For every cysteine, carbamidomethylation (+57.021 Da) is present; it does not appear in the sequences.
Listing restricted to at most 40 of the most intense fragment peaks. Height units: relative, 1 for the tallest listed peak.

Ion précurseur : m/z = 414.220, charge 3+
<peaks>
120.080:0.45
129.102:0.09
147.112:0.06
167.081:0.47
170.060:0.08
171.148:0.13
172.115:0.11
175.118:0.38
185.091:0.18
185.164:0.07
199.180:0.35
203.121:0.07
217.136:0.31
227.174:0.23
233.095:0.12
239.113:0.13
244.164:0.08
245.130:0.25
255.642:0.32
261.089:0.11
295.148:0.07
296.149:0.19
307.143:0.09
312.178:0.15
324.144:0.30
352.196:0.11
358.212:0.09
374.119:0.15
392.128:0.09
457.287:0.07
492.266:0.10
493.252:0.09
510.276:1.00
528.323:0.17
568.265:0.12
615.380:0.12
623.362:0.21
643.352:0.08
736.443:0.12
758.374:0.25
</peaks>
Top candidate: EMMLLLPTHR 99%
Measured neutral mass: 1239.638 Da
Residues whose order the peaks leave open: E1-M2, P7-T8
What each peak is:
- y1, 175.12
- a2, 233.10
- y4²⁺, 255.64
- b2, 261.09
- y2-NH3, 295.15
- y2, 312.18
- int. MLL, 358.21
- b3-H2O, 374.12
- b3, 392.13
- y4-H2O, 492.27
- y4-NH3, 493.25
- y4, 510.28
- y5, 623.36
- y6, 736.44

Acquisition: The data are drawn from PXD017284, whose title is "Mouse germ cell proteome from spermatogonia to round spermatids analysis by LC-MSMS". The sample under study is from Mus musculus. The sample: material: male germ cells; fraction: fraction 4. Enzyme used for proteolysis: trypsin. Data were collected with HCD fragmentation on Q Exactive HF.